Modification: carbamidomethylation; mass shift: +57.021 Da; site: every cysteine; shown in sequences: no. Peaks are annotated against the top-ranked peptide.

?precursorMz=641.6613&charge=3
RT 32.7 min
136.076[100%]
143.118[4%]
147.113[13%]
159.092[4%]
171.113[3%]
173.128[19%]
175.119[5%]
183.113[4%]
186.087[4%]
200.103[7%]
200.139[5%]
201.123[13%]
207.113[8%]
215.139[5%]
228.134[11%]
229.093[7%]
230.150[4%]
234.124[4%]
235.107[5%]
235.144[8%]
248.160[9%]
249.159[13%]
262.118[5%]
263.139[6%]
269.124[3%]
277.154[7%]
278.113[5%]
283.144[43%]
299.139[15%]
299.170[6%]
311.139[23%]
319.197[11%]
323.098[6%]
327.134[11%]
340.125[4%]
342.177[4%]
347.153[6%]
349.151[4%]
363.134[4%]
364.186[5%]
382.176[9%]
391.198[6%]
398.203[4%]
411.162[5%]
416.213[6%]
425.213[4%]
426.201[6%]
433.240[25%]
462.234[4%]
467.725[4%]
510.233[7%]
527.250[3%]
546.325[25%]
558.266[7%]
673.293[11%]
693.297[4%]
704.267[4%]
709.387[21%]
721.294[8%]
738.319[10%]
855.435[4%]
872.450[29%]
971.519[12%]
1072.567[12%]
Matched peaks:
- 147.113: y1
- 248.160: y2
- 319.197: y3
- 433.240: y4
- 546.325: y5
- 709.387: y6
- 872.450: y7
- 971.519: y8
- 1072.567: y9
- 311.139: b2
- 382.176: b3
- 510.233: b4
- 738.319: b6
- 230.150: y2-18
- 416.213: y4-17
- 721.294: b6-17
- 283.144: a2
- 173.128: internal TV-28
- 183.113: internal TV-18
- 186.087: internal NA
- 200.103: internal AQ
- 200.139: internal NI-28
- 201.123: internal TV
- 215.139: internal IT
- 228.134: internal NI
- 229.093: internal NN
- 235.144: internal VY-28
- 249.159: internal YI-28
- 263.139: internal VY
- 277.154: internal YI
- 299.139: internal YY-28
- 299.170: internal INA
- 327.134: internal YY
- 342.177: internal NNI
- 364.186: internal TVY
- 391.198: internal YIN
- 426.201: internal VYY
- 462.234: internal YINA
- 527.250: internal TVYY
- 136.076: Y immonium
Proposed peptides:
1. YFAQNNITVYYINATK | confident, 99%
Modified residues: none
Formula: C90H131N21O26
Error: +2.4 ppm
Matched intensity: 82%
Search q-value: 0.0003
Measured neutral mass: 1921.962 Da
Stretches of unproven order: Y1-F2

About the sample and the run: The peptides come from proteins digested with trypsin. Spectra from Q Exactive, fragmentation method HCD.